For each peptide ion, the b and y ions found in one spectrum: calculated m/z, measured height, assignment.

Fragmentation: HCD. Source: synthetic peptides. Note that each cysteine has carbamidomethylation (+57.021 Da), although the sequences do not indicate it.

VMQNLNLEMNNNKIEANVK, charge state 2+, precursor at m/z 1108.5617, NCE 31
(147.113,27) = y1 / (231.116,35) = b2 / (246.181,35) = y2 / (359.175,58) = b3
(360.224,55) = y3 / (431.261,100) = y4 / (473.218,60) = b4 / (560.304,98) = y5
(586.302,57) = b5 / (637.830,5) = y11++ / (673.388,58) = y6 / (700.345,27) = b6
(702.351,5) = y12++ / (758.893,5) = y13++ / (801.483,25) = y7 / (813.429,25) = b7
(815.914,8) = y14++ / (872.457,15) = y15++ / (915.526,22) = y8 / (929.478,20) = y16++
(942.471,13) = b8 / (993.507,20) = y17++ / (1029.569,32) = y9 / (1035.509,5) = b18++
(1059.028,13) = y18++ / (1073.512,5) = b9 / (1143.612,50) = y10 / (1274.652,75) = y11
(1403.695,83) = y12 / (1516.779,45) = y13 / (1630.822,63) = y14 / (1656.820,13) = b14
(1743.906,15) = y15 / (1785.862,7) = b15 / (1857.949,15) = y16 / (1970.942,5) = b17

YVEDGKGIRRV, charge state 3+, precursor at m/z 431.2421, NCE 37
(263.139,6) = b2 / (274.187,7) = y2 / (300.701,3) = y5++ / (364.748,4) = y6++
(393.259,100) = y7++ / (450.772,23) = y8++ / (515.294,92) = y9++ / (564.828,33) = y10++
(600.394,4) = y5

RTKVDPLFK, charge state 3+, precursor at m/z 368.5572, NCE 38
(147.113,92) = y1 / (204.136,14) = y3++ / (243.163,12) = b4++ / (252.663,6) = y4++
(258.156,32) = b2 / (294.181,100) = y2 / (300.677,15) = b5++ / (349.203,14) = b6++
(386.251,70) = b3 / (407.265,18) = y3 / (485.319,35) = b4 / (504.318,24) = y4
(600.346,65) = b5 / (697.399,7) = b6

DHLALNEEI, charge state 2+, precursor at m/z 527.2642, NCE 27
(132.102,69) = y1 / (253.093,18) = b2 / (261.145,6) = y2 / (332.674,5) = b6++
(366.177,30) = b3 / (397.196,11) = b7++ / (437.214,53) = b4 / (550.298,53) = b5
(664.341,52) = b6 / (793.384,100) = b7 / (922.427,73) = b8

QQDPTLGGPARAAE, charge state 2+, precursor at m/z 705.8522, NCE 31
(148.060,11) = y1 / (219.098,6) = y2 / (257.124,14) = b2 / (372.151,10) = b3
(446.236,5) = y4 / (520.280,20) = y11++ / (614.326,13) = y6 / (632.326,5) = b13++
(671.347,21) = y7 / (683.336,5) = b6 / (728.369,100) = y8 / (740.357,3) = b7
(841.453,30) = y9 / (942.500,10) = y10 / (1039.553,67) = y11 / (1154.580,30) = y12

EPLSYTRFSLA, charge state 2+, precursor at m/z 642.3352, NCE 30
(203.139,30) = y2 / (227.103,10) = b2 / (290.171,4) = y3 / (340.187,3) = b3
(427.219,3) = b4 / (437.239,4) = y4 / (577.814,15) = y10++ / (593.341,18) = y5
(694.388,82) = y6 / (857.452,72) = y7 / (944.484,100) = y8 / (1057.568,42) = y9
(1081.531,5) = b9

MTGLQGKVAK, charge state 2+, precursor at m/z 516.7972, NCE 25
(147.113,20) = y1 / (218.150,15) = y2 / (233.095,45) = b2 / (290.117,15) = b3
(317.218,5) = y3 / (400.753,60) = y8++ / (403.201,10) = b4 / (451.277,75) = y9++
(502.335,30) = y5 / (531.260,10) = b5 / (630.393,45) = y6 / (743.477,10) = y7
(800.499,100) = y8 / (815.444,15) = b8 / (886.482,25) = b9 / (901.547,40) = y9

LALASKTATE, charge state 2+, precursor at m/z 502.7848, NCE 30
(148.060,16) = y1 / (185.128,100) = b2 / (249.108,12) = y2 / (298.213,22) = b3
(369.250,3) = b4 / (410.724,10) = y8++ / (421.193,4) = y4 / (549.288,10) = y5
(636.320,59) = y6 / (685.424,1) = b7 / (707.357,69) = y7 / (756.461,3) = b8
(820.441,50) = y8 / (857.509,2) = b9 / (891.478,17) = y9

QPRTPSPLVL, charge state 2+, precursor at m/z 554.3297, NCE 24
(132.102,12) = y1 / (231.170,63) = y2 / (382.706,10) = b7++ / (439.248,58) = b8++
(441.307,23) = y4 / (483.267,3) = b4 / (488.782,100) = b9++ / (625.392,3) = y6
(667.352,22) = b6 / (877.489,92) = b8 / (976.557,13) = b9 / (979.594,1) = y9